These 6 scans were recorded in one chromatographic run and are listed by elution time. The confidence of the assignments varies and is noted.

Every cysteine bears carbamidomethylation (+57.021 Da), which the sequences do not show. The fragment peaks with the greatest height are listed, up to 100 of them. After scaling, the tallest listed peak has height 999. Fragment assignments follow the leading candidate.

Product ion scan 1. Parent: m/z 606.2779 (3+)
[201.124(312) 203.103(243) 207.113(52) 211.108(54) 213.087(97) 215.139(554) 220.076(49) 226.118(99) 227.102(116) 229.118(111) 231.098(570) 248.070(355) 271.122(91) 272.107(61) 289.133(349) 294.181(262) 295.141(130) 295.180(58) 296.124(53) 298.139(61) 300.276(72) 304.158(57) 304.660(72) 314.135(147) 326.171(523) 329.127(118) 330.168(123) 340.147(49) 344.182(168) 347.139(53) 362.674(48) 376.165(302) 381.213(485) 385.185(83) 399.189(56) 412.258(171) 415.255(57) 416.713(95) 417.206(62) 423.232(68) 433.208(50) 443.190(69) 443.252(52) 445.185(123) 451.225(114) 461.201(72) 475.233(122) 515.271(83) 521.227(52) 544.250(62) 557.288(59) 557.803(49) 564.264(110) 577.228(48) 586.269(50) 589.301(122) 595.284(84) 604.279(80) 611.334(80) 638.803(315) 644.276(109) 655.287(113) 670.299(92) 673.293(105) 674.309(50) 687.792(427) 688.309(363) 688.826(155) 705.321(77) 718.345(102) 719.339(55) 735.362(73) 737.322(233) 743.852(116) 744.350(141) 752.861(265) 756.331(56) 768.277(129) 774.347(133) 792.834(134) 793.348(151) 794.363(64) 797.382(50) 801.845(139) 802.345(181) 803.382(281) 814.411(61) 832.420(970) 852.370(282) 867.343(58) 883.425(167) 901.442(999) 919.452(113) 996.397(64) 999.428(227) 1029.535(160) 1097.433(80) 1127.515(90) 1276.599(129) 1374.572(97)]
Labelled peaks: y8-H3PO4+ at 901.44 | y7+ at 832.42 | TE internal at 231.10 | b2+ at 215.14 | b3-H2O+ at 326.17 | y3+ at 381.21 | y11++ at 687.79 | SC internal at 248.07 | CK internal at 289.13 | y11-H3PO4++ at 638.80 | EV-CO internal at 201.12 | SCK internal at 376.17 | y14++ at 852.37 | y14-H3PO4++ at 803.38 | y13-H3PO4++ at 752.86 | y2+ at 294.18 | TE-CO internal at 203.10 | y12++ at 737.32 | y8+ at 999.43 | y13++ isotope at 802.35 | b3+ at 344.18 | y9-H3PO4+ at 1029.54 | PES internal at 314.14 | y13++ at 801.85 | y13-H2O++ at 792.83 | y11-H3PO4+ at 1276.60 | TEV internal at 330.17 | VSCK internal at 475.23 | y5-H2O+ at 589.30 | VSC-H2O internal at 329.13 | PE internal at 227.10 | y8-H3PO4++ at 451.23 | EV internal at 229.12 | y9++ at 564.26 | y10++ at 644.28 | y6-NH3+ at 718.35 | PQ internal at 226.12 | y11+ at 1374.57 | TE-H2O internal at 213.09 | y7++ at 416.71 | y9+ at 1127.52 | y10-H3PO4++ at 595.28 | y9-H3PO4++ at 515.27 | y6+ at 735.36 | PESF internal at 461.20 | y7-H2O+ at 814.41 | a4+ at 415.26 | y5++ at 304.16 | EV-H2O internal at 211.11 | PES-H2O internal at 296.12 | VSC internal at 347.14 | b4+ at 443.25 | SC-CO internal at 220.08
Rank 1: ITEVSCKS(ph)PQPESFK
Certainty: 0.99

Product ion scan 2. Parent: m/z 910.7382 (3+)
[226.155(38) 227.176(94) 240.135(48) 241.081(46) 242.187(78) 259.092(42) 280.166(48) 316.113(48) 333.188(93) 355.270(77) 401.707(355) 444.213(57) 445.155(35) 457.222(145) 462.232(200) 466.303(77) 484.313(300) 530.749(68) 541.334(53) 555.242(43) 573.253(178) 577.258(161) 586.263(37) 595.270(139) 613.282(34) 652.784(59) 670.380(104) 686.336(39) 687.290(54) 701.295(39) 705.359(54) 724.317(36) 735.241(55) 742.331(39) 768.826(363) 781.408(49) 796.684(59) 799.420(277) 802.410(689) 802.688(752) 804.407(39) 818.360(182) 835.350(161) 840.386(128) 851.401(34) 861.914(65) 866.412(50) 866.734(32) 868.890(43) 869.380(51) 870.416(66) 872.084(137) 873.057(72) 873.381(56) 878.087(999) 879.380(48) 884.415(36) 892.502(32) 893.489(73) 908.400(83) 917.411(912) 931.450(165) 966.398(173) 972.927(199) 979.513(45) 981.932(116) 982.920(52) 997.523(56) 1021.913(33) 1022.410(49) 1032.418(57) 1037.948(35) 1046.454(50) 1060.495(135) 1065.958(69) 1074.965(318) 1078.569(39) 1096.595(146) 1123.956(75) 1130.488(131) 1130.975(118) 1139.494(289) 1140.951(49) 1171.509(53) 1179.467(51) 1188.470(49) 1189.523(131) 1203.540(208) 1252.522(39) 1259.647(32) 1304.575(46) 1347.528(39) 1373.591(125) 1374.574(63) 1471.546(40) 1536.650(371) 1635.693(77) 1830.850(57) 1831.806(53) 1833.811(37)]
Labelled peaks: precursor-H3PO4+++ at 878.09 | y16-H3PO4++ at 917.41 | y7+ at 802.41 | y13-H3PO4+ at 1536.65 | y13-H3PO4++ at 768.83 | y7++ at 401.71 | y19-H3PO4++ at 1074.97 | b4+ at 484.31 | y20-H3PO4++ at 1139.49 | b7+ at 799.42 | y21-H3PO4++ at 1203.54 | y4+ at 462.23 | y14-H3PO4++ at 818.36 | y16++ at 966.40 | y8+ at 931.45 | y5+ at 577.26 | y21+++ at 835.35 | b10+ at 1096.60 | y8-H2O++ at 457.22 | y10++ at 595.27 | y9+ at 1060.50 | y10+ at 1189.52 | y12-H3PO4+ at 1373.59 | y17-H3PO4++ at 981.93 | b6+ at 670.38 | b2+ at 227.18 | y3+ at 333.19 | LK internal at 242.19 | b4-H2O+ at 466.30 | b3+ at 355.27 | y19++ at 1123.96 | y9++ at 530.75 | y11++ at 652.78 | KEGE internal at 444.21 | b9+ at 997.52 | y12-H3PO4++ at 687.29 | y6+ at 705.36 | b5+ at 541.33 | y20-H2O++ at 1179.47 | y18-H3PO4++ at 1046.45 | y17-NH3++ at 1022.41 | y20++ at 1188.47 | b7-H2O+ at 781.41 | EGE internal at 316.11 | y11+ at 1304.58 | EE-H2O internal at 241.08 | b9-H2O+ at 979.51 | y15-H3PO4++ at 868.89 | EE internal at 259.09 | y12+ at 1471.55 | y21++ at 1252.52 | b10-H2O+ at 1078.57 | PK internal at 226.16 | y16-H3PO4+ at 1833.81 | y10-H2O++ at 586.26 | EGEE internal at 445.16 | b15-H3PO4++ at 851.40 | y17-H2O++ at 1021.91 | b11+ at 1259.65
Rank 1: LLKEGEEPTVYS(ph)DEEEPKDESAR
Certainty: 0.99

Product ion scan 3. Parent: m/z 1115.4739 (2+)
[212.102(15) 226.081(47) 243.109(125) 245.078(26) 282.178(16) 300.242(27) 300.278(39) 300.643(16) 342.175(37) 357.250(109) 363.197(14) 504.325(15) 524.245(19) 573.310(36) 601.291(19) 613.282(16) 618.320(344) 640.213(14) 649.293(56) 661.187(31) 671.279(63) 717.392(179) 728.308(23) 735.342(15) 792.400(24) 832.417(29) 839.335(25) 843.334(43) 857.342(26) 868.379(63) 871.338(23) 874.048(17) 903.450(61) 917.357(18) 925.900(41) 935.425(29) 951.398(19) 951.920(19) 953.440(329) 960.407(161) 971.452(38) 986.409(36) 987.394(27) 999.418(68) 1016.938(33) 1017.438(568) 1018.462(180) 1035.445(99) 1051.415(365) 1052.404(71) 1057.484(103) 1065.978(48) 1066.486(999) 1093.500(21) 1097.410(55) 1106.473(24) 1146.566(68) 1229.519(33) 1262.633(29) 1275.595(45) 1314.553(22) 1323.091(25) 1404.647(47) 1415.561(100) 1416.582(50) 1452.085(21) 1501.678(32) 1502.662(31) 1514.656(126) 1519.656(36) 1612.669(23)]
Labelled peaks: precursor-H3PO4++ at 1066.49 | y6+ at 618.32 | y10+ at 1018.46 | y7+ at 717.39 | y18-H3PO4++ at 960.41 | b14-H3PO4+ at 1514.66 | b13-H3PO4+ at 1415.56 | y11+ at 1146.57 | y16++ at 868.38 | y9+ at 903.45 | y13+ at 1404.65 | y12+ at 1275.60 | y17++ at 925.90 | y14+ at 1519.66 | b9-H3PO4+ at 986.41 | y19-H3PO4++ at 1016.94 | b11-H3PO4+ at 1229.52 | y14-H2O+ at 1501.68 | y14-NH3+ at 1502.66 | y8+ at 832.42 | ED internal at 245.08 | b8-H3PO4+ at 857.34 | precursor-H2O++ at 1106.47 | b7-H3PO4+ at 728.31 | y6-NH3+ at 601.29 | b6-H3PO4+ at 613.28 | b3-H3PO4+ at 282.18 | y3+ at 363.20
Rank 1: VLS(ph)DSEDEEKDADVPGTSTR
Certainty: 0.99

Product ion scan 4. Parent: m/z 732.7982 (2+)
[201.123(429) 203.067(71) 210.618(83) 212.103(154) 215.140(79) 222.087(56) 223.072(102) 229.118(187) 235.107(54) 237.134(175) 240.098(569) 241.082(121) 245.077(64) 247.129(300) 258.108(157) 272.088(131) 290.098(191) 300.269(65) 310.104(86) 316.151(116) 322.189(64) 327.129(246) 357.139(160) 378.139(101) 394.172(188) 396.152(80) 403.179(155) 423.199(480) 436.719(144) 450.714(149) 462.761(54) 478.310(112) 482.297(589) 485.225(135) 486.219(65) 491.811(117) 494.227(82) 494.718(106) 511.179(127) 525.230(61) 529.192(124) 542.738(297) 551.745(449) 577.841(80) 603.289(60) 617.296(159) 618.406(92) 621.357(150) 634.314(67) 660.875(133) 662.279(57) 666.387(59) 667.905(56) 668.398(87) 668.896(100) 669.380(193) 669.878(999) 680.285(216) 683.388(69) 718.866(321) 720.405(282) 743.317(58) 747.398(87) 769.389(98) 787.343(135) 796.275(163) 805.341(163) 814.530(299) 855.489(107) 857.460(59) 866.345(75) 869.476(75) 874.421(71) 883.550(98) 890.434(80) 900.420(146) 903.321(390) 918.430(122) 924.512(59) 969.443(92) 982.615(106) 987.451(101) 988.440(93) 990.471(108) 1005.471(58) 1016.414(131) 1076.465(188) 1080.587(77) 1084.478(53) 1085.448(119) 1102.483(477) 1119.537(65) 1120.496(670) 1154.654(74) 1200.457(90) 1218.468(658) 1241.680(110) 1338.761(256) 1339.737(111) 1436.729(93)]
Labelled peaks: b11-H3PO4+ at 1120.50 | b11+ at 1218.47 | b4+ at 423.20 | b8+ at 903.32 | y2+ at 247.13 | y2-H2O+ at 229.12 | b2+ at 237.13 | b8-H3PO4+ at 805.34 | b12-H3PO4++ at 617.30 | b8-H3PO4++ at 403.18 | b9+ at 1016.41 | b9-H3PO4+ at 918.43 | DLS internal at 316.15 | b11-H2O+ at 1200.46 | b6-H2O+ at 603.29 | b10-H3PO4+ at 1005.47
Rank 1: VHGEPTS(ph)DLSDID
Certainty: 0.55
Other candidates: VHGEPT(ph)SDLSDID [0.45]

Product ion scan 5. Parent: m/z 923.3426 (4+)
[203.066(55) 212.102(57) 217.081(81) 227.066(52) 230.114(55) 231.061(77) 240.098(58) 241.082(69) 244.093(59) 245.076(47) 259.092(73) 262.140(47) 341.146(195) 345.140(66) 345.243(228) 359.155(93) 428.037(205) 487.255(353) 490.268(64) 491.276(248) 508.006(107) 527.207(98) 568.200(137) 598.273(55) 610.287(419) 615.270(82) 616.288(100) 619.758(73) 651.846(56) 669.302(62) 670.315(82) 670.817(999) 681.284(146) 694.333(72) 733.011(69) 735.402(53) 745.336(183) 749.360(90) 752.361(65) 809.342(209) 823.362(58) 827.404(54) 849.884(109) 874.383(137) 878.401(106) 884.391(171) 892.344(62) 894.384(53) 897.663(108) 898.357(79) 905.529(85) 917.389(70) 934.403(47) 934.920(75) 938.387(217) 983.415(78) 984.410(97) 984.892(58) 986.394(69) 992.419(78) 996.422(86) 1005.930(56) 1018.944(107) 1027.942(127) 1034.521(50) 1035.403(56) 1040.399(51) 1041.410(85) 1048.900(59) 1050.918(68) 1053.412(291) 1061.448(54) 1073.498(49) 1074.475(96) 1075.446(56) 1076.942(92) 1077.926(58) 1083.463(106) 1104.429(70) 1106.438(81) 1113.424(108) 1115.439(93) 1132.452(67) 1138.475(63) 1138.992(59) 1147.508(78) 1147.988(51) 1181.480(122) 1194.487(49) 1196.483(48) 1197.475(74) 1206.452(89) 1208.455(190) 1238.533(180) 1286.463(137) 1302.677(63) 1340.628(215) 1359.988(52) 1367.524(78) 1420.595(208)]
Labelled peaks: y5+ at 487.26 | b9+ at 1053.41 | b8+ at 938.39 | b7+ at 809.34 | b6++ at 341.15 | y7+ at 745.34 | b6+ at 681.28 | b22-H3PO4++ at 1286.46 | b5+ at 568.20 | y8+ at 874.38 | b10+ at 1181.48 | y19-H3PO4++ at 1113.42 | y6+ at 616.29 | b9++ at 527.21 | y21-H3PO4++ at 1206.45 | b12+ at 1367.52 | b2+ at 231.06 | b11++ at 619.76 | y18-H3PO4++ at 1048.90 | GAD internal at 244.09 | b17++ at 1035.40 | a2+ at 203.07 | b23-H3PO4++ at 1359.99 | y2+ at 262.14
Rank 1: DDEAHLQEDQGEEECFHDCS(ph)ASFEEEPGADK
Certainty: 0.60
Other candidates: DDEAHLQEDQGEEECFHDCSAS(ph)FEEEPGADK [0.40]

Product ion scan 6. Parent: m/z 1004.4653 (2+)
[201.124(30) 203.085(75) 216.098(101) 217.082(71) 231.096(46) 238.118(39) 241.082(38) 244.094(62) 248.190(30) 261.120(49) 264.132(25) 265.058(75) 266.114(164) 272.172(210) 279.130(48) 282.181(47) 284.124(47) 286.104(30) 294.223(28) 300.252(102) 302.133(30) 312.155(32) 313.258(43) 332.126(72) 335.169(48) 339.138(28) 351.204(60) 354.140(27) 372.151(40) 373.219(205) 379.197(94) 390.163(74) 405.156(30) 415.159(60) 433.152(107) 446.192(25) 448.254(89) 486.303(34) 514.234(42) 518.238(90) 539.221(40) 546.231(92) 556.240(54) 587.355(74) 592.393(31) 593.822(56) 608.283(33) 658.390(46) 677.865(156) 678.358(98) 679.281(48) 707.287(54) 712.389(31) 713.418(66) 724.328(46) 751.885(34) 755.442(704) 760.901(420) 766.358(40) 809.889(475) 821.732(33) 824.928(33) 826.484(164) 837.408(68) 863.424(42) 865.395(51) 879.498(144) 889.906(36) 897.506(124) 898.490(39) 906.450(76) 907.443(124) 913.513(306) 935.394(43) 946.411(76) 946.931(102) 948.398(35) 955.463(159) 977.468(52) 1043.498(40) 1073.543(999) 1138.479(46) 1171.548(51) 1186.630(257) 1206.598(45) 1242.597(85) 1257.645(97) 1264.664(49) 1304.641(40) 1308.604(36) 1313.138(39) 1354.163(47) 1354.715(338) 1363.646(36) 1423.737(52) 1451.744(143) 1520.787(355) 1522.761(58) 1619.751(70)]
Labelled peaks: y10+ at 1073.54 | y7+ at 755.44 | y15++ at 809.89 | y15-H3PO4++ at 760.90 | y15-H3PO4+ at 1520.79 | y13+ at 1354.72 | y9+ at 913.51 | y11+ at 1186.63 | y2+ at 272.17 | y3+ at 373.22 | y8+ at 826.48 | precursor-H3PO4++ at 955.46 | y13++ at 677.87 | PS(ph)PA internal at 433.15 | SQ internal at 216.10 | y12+ at 1257.65 | PS(ph)PAI internal at 546.23 | y9-H2O++ at 448.25 | PS(ph) internal at 265.06 | b4+ at 390.16 | y5+ at 587.36 | b9-H3PO4+ at 837.41 | b3-H2O+ at 244.09 | y11++ at 593.82 | b6-H3PO4+ at 556.24 | y14-H3PO4+ at 1423.74 | y16-NH3++ at 865.40 | PAI internal at 282.18 | b8-H3PO4+ at 724.33 | y6+ at 658.39 | b9+ at 935.39 | b4-H2O+ at 372.15 | y4+ at 486.30 | y16-H3PO4++ at 824.93
Rank 1: SSSQPS(ph)PAICSAPATLTPR
Certainty: 0.99

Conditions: Organism(s): Homo sapiens. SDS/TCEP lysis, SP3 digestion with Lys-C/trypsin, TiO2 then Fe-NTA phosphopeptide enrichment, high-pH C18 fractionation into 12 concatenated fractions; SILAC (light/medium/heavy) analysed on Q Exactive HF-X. Conditions of this sample: strain: Jurkat (CD22BBz CAR clone) co-incubated with NALM6; material: cells; time: 15 min co-incubation; extract: phosphopeptides (TiO2 and Fe-NTA enrichment); fraction: high pH fraction 5. The sample was digested using trypsin. Mass spectrometer: Q Exactive HF-X. Fragmentation method: HCD.